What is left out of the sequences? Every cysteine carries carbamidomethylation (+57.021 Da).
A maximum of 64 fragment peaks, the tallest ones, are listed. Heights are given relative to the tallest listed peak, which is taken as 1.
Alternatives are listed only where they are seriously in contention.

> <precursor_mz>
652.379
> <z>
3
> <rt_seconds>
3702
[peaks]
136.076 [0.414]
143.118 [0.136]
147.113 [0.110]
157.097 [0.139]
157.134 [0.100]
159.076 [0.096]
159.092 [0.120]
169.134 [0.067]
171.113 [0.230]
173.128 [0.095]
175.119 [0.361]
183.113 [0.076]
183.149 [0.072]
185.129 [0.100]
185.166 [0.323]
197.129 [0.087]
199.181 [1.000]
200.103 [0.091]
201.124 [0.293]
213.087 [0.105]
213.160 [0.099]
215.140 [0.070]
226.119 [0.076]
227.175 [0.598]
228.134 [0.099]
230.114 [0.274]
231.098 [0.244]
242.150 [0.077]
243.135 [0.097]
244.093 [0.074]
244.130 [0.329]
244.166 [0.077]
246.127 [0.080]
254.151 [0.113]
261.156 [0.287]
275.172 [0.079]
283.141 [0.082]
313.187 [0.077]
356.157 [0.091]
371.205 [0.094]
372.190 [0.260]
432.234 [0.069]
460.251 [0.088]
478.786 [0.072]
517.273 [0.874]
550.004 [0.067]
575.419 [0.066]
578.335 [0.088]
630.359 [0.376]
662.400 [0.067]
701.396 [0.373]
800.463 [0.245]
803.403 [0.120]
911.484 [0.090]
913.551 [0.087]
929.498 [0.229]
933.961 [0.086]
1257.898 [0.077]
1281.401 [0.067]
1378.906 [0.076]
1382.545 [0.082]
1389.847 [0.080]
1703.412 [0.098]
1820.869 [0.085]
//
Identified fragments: {"internal-AV-CO": 143.118, "y1+": 147.113, "internal-AL-CO": 157.134, "internal-SA": 159.076, "internal-AV": 171.113, "internal-IS-CO": 173.128, "internal-IS-H2O": 183.113, "internal-AL": 185.129, "internal-LV-CO": 185.166, "a2+": 199.181, "internal-AQ": 200.103, "internal-IS": 201.124, "internal-TE-H2O": 213.087, "internal-LV": 213.160, "internal-EI-CO": 215.140, "b2+": 227.175, "internal-TE": 231.098, "internal-ALG": 242.150, "internal-EI": 243.135, "y2-NH3+": 244.130, "y2+": 261.156, "internal-ALGA": 313.187, "y3-H2O+": 371.205, "y3-NH3+": 372.190, "y4+": 460.251, "y5+": 517.273, "y11++": 578.335, "y6+": 630.359, "y7+": 701.396, "b9+": 800.463, "b10-H2O+": 911.484, "y9+": 913.551, "b10+": 929.498}
ID: IISAGSAVTEILVALGAQNK (prob. 0.99)
Formula: C86H151N23O28
Theoretical neutral mass: 1954.1099 Da
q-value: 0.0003
Order taken from the database: S3-T9, L12-V13, A17-Q18

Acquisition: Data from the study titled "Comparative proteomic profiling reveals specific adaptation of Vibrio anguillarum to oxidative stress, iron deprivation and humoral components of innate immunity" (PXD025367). Source organism: Vibrio anguillarum. Enzyme used for proteolysis: trypsin. MS instrument: Q Exactive | fragmentation: HCD.